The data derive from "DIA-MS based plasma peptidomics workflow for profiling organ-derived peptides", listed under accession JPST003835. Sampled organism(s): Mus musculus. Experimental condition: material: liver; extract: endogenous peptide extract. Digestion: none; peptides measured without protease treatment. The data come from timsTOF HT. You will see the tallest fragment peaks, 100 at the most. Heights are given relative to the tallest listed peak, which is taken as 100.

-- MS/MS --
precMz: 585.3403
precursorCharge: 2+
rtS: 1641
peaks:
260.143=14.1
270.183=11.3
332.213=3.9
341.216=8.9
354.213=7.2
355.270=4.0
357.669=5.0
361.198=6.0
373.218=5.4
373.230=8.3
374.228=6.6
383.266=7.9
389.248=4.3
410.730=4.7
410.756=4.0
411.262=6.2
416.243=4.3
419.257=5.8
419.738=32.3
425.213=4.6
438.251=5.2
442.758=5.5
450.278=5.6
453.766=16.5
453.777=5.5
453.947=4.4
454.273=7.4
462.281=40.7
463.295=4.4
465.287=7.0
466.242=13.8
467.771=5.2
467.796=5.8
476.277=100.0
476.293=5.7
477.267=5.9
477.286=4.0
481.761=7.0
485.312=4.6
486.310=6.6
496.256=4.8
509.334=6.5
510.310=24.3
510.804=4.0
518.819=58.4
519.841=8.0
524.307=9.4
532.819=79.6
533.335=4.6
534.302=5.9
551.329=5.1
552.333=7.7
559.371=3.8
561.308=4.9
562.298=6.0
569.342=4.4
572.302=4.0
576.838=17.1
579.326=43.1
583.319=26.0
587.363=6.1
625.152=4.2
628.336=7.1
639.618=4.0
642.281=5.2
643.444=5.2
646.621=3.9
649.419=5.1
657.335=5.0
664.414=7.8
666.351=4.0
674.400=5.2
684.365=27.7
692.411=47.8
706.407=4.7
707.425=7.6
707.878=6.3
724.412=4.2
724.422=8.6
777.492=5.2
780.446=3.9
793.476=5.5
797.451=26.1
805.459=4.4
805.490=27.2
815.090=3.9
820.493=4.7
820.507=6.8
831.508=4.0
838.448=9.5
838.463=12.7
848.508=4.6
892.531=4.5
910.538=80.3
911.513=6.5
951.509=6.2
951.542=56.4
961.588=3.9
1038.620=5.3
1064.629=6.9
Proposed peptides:
- MKLLTHNLLS, probability 99%
Elemental formula: C52H92N14O14S
Interpreted peaks:
- 332.213: y(3)
- 583.319: y(5)
- 684.365: y(6)
- 797.451: y(7)
- 910.538: y(8)
- 1038.620: y(9)
- 260.143: b(2)
- 373.230: b(3)
- 486.310: b(4)
- 587.363: b(5)
- 724.422: b(6)
- 838.463: b(7)
- 419.738: b(7)^2
- 951.542: b(8)
- 476.277: b(8)^2
- 1064.629: b(9)
- 532.819: b(9)^2
- 666.351: y(6)-18
- 892.531: y(8)-18
- 569.342: b(5)-18
- 706.407: b(6)-18
- 410.730: b(7)-18^2
- 467.771: b(8)-17^2
- 524.307: b(9)-17^2
- 341.216: internal NLL
- 355.270: internal KLL
- 466.242: internal LTHN